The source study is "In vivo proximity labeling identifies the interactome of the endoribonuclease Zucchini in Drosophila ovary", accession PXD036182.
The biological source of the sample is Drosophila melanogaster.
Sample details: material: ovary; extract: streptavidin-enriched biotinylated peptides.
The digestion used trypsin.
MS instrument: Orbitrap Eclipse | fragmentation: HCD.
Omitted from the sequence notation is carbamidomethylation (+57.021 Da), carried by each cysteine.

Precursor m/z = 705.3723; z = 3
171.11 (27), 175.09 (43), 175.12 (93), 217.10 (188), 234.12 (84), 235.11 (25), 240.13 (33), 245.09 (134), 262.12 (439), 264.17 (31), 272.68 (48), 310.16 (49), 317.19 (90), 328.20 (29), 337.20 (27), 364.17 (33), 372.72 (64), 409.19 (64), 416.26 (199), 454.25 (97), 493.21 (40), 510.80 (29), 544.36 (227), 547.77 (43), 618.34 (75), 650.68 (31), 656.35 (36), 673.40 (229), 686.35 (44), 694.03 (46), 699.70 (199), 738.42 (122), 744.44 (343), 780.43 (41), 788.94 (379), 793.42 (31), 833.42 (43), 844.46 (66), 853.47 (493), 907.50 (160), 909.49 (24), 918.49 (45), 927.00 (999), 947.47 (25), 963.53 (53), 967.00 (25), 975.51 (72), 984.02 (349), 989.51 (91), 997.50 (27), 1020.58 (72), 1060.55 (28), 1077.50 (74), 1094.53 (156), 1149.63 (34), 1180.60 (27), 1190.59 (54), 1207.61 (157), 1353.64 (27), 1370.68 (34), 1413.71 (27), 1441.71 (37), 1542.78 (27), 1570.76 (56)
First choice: FNFETGRIELYAEKVAAR, probability 99%
Modifications: none; Molecular formula: C96H148N26O28; Theoretical neutral mass: 2113.0956 Da; Cleavages seen: 14 of 17; Precursor neutral mass: 2113.095 Da
Identified fragments:
ion	m/z
int(VA)	171.11
y1	175.12
a2	234.12
int(YA)	235.11
b2-NH3	245.09
b2	262.12
y5-NH3++	264.17
y5++	272.68
y3	317.19
y6-H2O++	328.20
y6++	337.20
y7++	372.72
b3	409.19
y4	416.26
y8++	454.25
y9++	510.80
y5	544.36
b9++	547.77
y16+++	618.34
y17+++	656.35
y6	673.40
prec-NH3+++	699.70
y13++	738.42
y7	744.44
y14-NH3++	780.43
y14++	788.94
y15-H2O++	844.46
y15++	853.47
y8	907.50
y16-NH3++	918.49
y16++	927.00
b8-H2O	947.47
y17-NH3++	975.51
y17++	984.02
y9	1020.58
b9-NH3	1077.50
b9	1094.53
y10	1149.63
b10-NH3	1190.59
b10	1207.61
b11-NH3	1353.64
b11	1370.68
b12	1441.71
b13	1570.76